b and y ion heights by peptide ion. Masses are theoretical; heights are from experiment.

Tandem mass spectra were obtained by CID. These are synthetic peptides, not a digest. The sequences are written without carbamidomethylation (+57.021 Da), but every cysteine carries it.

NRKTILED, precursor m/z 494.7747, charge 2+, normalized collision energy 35
-----
263.087 13.0 <y2>
271.151 9.0 <b2>
307.193 2.0 <b5(2+)>
363.735 13.0 <b6(2+)>
376.171 14.0 <y3>
399.246 12.0 <b3>
428.256 71.0 <b7(2+)>
437.753 36.0 <y7(2+)>
489.255 1.0 <y4>
500.294 2.0 <b4>
590.303 2.0 <y5>
613.378 48.0 <b5>
718.398 7.0 <y6>
726.462 100.0 <b6>
855.505 3.0 <b7>
-----

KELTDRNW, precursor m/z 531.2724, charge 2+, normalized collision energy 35
-----
205.097 72.1 <y1>
258.145 20.9 <b2>
295.638 2.3 <y4(2+)>
346.162 2.3 <y5(2+)>
371.229 7.0 <b3>
372.206 4.7 <b6(2+)>
402.704 88.4 <y6(2+)>
429.227 81.4 <b7(2+)>
467.225 100.0 <y7(2+)>
472.277 18.6 <b4>
475.241 4.7 <y3>
804.400 7.0 <y6>
857.448 48.8 <b7>
933.442 37.2 <y7>
-----

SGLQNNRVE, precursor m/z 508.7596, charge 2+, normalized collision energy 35
-----
148.060 9.0 <y1>
247.129 28.0 <y2>
258.145 28.0 <b3>
259.140 3.0 <y4(2+)>
380.191 27.0 <y6(2+)>
386.203 52.0 <b4>
403.230 23.0 <y3>
435.233 99.0 <b8(2+)>
436.733 56.0 <y7(2+)>
465.244 9.0 <y8(2+)>
500.246 73.0 <b5>
517.273 29.0 <y4>
614.289 9.0 <b6>
631.316 100.0 <y5>
759.374 58.0 <y6>
770.390 42.0 <b7>
869.459 35.0 <b8>
872.458 3.0 <y7>
-----

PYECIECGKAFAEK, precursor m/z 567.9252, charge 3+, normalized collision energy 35
-----
261.123 10.0 <b2>
276.155 2.0 <y2>
347.193 4.0 <y3>
390.166 8.0 <b3>
455.726 29.0 <y8(2+)>
494.261 4.0 <y4>
520.247 6.0 <y9(2+)>
550.197 9.0 <b4>
576.790 5.0 <y10(2+)>
604.757 3.0 <b10(2+)>
656.805 31.0 <y11(2+)>
663.281 6.0 <b5>
678.292 2.0 <b11(2+)>
693.393 3.0 <y6>
713.810 9.0 <b12(2+)>
721.326 100.0 <y12(2+)>
750.414 7.0 <y7>
778.331 4.0 <b13(2+)>
792.323 8.0 <b6>
802.858 73.0 <y13(2+)>
910.445 8.0 <y8>
952.354 2.0 <b7>
1039.488 4.0 <y9>
1152.572 2.0 <y10>
-----

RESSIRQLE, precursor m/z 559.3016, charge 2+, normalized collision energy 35
-----
261.145 11.1 <y2>
286.151 17.8 <b2>
365.204 48.9 <b6(2+)>
373.183 11.1 <b3>
389.203 37.8 <y3>
416.730 13.3 <y7(2+)>
429.233 100.0 <b7(2+)>
460.215 37.8 <b4>
481.251 13.3 <y8(2+)>
485.775 91.1 <b8(2+)>
545.304 35.5 <y4>
573.299 33.3 <b5>
658.388 15.6 <y5>
729.400 22.2 <b6>
745.420 17.8 <y6>
832.452 53.3 <y7>
857.459 15.6 <b7>
961.495 26.7 <y8>
970.543 2.2 <b8>
-----

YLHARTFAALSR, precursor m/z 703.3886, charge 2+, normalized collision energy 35
-----
262.151 11.4 <y2>
277.155 9.1 <b2>
371.703 4.5 <b6(2+)>
375.235 20.5 <y3>
383.216 4.5 <y7(2+)>
414.214 45.5 <b3>
445.238 6.8 <b7(2+)>
446.272 11.4 <y4>
461.267 13.6 <y8(2+)>
480.756 34.1 <b8(2+)>
485.251 43.2 <b4>
496.785 15.9 <y9(2+)>
516.275 84.1 <b9(2+)>
517.309 40.9 <y5>
565.315 47.7 <y10(2+)>
572.817 45.5 <b10(2+)>
616.333 36.4 <b11(2+)>
621.857 20.5 <y11(2+)>
641.352 43.2 <b5>
664.378 70.5 <y6>
742.399 25.0 <b6>
765.425 100.0 <y7>
889.468 29.5 <b7>
921.526 6.8 <y8>
960.505 27.3 <b8>
992.564 9.1 <y9>
1031.542 63.6 <b9>
1129.623 6.8 <y10>
1144.626 43.2 <b10>
1231.658 59.1 <b11>
1242.707 2.3 <y11>
-----

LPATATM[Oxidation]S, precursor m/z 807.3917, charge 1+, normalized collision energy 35
-----
253.085 8.8 <y2>
282.181 4.4 <b3>
354.133 33.0 <y3>
383.229 22.0 <b4>
425.170 13.2 <y4>
454.266 72.5 <b5>
526.218 58.3 <y5>
555.314 65.9 <b6>
597.255 16.5 <y6>
694.308 68.1 <y7>
702.349 100.0 <b7>
-----

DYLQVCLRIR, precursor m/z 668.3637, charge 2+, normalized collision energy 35
-----
279.098 5.0 <b2>
288.203 1.0 <y2>
392.182 3.0 <b3>
408.747 1.0 <y6(2+)>
472.777 2.0 <y7(2+)>
520.240 2.0 <b4>
529.319 3.0 <y8(2+)>
557.388 1.0 <y4>
610.850 100.0 <y9(2+)>
619.309 2.0 <b5>
717.419 2.0 <y5>
816.487 2.0 <y6>
944.546 1.0 <y7>
1048.524 3.0 <b8>
1161.609 6.0 <b9>
-----

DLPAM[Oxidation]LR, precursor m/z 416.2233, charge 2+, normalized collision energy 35
-----
229.118 12.0 <b2>
302.168 100.0 <y5(2+)>
506.276 1.0 <y4>
603.328 33.0 <y5>
-----

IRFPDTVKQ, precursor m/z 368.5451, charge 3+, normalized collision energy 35
-----
147.076 9.5 <y1>
238.147 19.0 <y4(2+)>
270.192 23.8 <b2>
275.171 28.6 <y2>
315.174 100.0 <b5(2+)>
344.187 9.5 <y6(2+)>
374.240 19.0 <y3>
415.232 4.8 <b7(2+)>
417.261 38.1 <b3>
475.287 47.6 <y4>
479.279 9.5 <b8(2+)>
495.772 19.0 <y8(2+)>
590.314 9.5 <y5>
629.341 14.3 <b5>
-----